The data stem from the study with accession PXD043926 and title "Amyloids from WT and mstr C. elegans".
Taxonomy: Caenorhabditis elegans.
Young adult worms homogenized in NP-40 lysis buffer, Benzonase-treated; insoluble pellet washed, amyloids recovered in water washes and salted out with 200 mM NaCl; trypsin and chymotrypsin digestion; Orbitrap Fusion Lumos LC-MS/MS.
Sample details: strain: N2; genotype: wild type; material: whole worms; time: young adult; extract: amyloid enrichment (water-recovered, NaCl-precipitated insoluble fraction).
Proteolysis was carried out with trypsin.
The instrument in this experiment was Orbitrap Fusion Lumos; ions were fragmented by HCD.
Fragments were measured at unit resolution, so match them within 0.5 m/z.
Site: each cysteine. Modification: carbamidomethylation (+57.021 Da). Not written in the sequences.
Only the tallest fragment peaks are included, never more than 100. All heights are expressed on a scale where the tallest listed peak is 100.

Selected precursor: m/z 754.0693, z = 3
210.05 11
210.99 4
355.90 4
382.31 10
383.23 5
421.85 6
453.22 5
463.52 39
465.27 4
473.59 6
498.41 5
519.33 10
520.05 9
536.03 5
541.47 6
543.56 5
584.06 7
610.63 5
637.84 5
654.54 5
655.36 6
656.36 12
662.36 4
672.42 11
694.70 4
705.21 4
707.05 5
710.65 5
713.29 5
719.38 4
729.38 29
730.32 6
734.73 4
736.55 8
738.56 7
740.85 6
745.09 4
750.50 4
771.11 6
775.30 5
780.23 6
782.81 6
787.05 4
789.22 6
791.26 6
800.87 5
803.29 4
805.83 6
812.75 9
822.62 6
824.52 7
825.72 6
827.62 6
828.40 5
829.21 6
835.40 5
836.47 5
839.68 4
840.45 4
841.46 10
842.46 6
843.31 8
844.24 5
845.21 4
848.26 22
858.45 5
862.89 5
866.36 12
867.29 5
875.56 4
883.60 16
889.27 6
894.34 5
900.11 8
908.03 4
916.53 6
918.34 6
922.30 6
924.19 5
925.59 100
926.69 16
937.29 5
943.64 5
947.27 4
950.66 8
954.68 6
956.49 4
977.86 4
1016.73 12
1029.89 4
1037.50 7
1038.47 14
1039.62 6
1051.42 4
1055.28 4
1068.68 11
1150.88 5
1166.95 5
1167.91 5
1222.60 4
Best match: GQPVADTGDPIK[Carbamyl]IPVGPETLGR, moderate
Neutral mass: 2259.186 Da
Peak identities: 382.31 b4; 453.22 b5; 463.52 y9++; 520.05 y10++; 672.42 y6; 729.38 y7; 730.32 y7 isotope; 841.46 b9; 842.46 b9 isotope; 908.03 b18++; 925.59 y9; 926.69 y9 isotope; 1038.47 y20++ or y10; 1222.60 b12